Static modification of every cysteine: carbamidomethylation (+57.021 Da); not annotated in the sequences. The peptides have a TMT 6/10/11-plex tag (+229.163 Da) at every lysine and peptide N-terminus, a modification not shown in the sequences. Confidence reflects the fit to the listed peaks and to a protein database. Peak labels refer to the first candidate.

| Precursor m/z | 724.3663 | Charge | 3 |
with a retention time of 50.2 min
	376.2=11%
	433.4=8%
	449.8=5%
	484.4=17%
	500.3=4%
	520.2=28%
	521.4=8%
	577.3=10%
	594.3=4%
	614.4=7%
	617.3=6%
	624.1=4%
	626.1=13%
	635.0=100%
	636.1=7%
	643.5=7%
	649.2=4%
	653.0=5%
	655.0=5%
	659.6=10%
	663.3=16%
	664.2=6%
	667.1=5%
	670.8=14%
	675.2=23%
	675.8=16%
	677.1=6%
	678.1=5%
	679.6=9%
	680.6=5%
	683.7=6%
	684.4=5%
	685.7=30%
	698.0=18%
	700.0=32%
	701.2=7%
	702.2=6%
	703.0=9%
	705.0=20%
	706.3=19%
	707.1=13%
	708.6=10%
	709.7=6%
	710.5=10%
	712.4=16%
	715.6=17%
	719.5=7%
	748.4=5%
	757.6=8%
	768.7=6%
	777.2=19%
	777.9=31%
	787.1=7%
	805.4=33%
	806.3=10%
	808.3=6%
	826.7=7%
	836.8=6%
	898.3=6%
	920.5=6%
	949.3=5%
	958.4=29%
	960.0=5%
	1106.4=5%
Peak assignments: {"376.2": "y1", "433.4": "y2", "484.4": "b7-H3PO4++", "500.3": "b2", "520.2": "y3", "521.4": "y3 13C", "577.3": "b8-H3PO4++", "626.1": "b8++", "635.0": "b9-H3PO4++ or y4", "663.3": "b10-H3PO4++", "712.4": "b10++", "748.4": "y5", "777.9": "b12-H3PO4++", "805.4": "y6", "806.3": "y6 13C", "920.5": "y7", "1106.4": "y8"}
Suggested sequence: NRPTSIS[Phospho]WDGLDSGK (85%) or NRPTS[Phospho]ISWDGLDSGK (10%)
Chemical formula: C85[13C]8H150N23[15N]2O32P
Calculated monoisotopic mass: 2170.0825 Da
Error: -2.5 ppm
Matched intensity: 40%
Backbone bonds with an ion: 8 of 14
Source protein: Phosphatidylethanolamine-binding protein 1 (PEBP1, P30086)
Observed mass: 2170.077 Da
Stretches of unproven order: N1-R2, P3-S7, L11-D12

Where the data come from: Origin (species): Homo sapiens. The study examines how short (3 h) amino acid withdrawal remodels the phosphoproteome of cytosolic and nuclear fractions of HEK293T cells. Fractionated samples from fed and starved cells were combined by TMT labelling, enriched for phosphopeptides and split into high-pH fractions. Experimental condition: strain: HEK293T; material: cells; extract: phosphopeptide enrichment (Fe-NTA); fraction: 6. The digesting enzyme was trypsin. MS instrument: Orbitrap Fusion Lumos | fragmentation: CID. Low-resolution MS/MS; allow 0.5 m/z on fragment masses.